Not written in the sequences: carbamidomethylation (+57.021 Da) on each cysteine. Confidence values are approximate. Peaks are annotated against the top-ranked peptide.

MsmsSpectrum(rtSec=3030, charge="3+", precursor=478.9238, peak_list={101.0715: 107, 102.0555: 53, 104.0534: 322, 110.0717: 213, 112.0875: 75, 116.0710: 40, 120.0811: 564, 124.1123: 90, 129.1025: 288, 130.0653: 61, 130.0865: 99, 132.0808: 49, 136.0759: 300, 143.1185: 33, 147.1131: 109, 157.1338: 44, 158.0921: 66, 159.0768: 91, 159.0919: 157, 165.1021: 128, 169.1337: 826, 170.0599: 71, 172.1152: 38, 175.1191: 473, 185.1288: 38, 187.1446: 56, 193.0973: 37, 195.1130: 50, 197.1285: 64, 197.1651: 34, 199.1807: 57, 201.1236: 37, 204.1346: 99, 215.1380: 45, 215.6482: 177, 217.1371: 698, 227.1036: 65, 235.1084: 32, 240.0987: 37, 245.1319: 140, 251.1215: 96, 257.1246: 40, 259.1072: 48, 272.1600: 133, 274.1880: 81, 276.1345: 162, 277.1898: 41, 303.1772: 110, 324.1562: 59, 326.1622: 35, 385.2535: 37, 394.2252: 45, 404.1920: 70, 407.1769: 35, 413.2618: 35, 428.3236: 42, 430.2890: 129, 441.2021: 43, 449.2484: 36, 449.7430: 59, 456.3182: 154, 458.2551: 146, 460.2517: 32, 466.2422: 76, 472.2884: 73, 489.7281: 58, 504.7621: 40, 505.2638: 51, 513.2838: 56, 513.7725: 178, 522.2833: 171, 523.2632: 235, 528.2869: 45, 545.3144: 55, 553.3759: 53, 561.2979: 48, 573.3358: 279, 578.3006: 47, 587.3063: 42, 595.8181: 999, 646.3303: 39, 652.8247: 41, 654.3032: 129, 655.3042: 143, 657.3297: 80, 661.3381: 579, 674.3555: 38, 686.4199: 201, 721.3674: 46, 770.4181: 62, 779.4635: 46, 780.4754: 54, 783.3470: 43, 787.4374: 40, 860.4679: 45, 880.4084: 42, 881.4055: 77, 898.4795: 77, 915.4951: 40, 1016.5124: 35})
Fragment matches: 175.1191 -> y1 +R, 430.2890 -> y3 +VR, 215.6482 -> y3^2+, 545.3144 -> y4 +D, 674.3555 -> y5 +E, 787.4374 -> y6 +I, 394.2252 -> y6^2+, 915.4951 -> y7 +Q, 458.2551 -> y7^2+, 522.2833 -> y8^2+ +Q, 595.8181 -> y9^2+ +F, 661.3381 -> y10^2+ +M, 245.1319 -> b2 +IM, 158.0921 -> y1-17, 413.2618 -> y3-17, 528.2869 -> y4-17, 657.3297 -> y5-17, 770.4181 -> y6-17, 898.4795 -> y7-17, 449.2484 -> y7-18^2+, 449.7430 -> y7-17^2+, 513.2838 -> y8-18^2+, 513.7725 -> y8-17^2+, 587.3063 -> y9-17^2+, 652.8247 -> y10-17^2+, 217.1371 -> a2, 257.1246 -> internal QQ, 276.1345 -> internal FQ, 404.1920 -> internal FQQ, 407.1769 -> internal MFQ, 101.0715 -> imm Q, 102.0555 -> imm E, 104.0534 -> imm M, 112.0875 -> imm R-17, 120.0811 -> imm F
Best hit: IMFQQIEDVRR
Probability: 0.99
Modifications: none
Theoretical neutral mass: 1433.7449 Da
Mass error: +3.2 ppm
Share of listed intensity explained: 49%
Cleavages seen: 9 of 10
Protein match: Non-ribosomal peptide synthetase (MXAN_2796, Q1D8L0)
Location: 925-935
Protein's organism: Myxococcus xanthus
Order not shown by the fragments: V9-R10

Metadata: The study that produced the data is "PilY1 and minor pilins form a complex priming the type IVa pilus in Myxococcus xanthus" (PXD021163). The biological material was derived from Myxococcus xanthus DK 1622. Sample details: strain: DK1622 derivative. For digestion, trypsin was used. Note that the instrument was Q Exactive.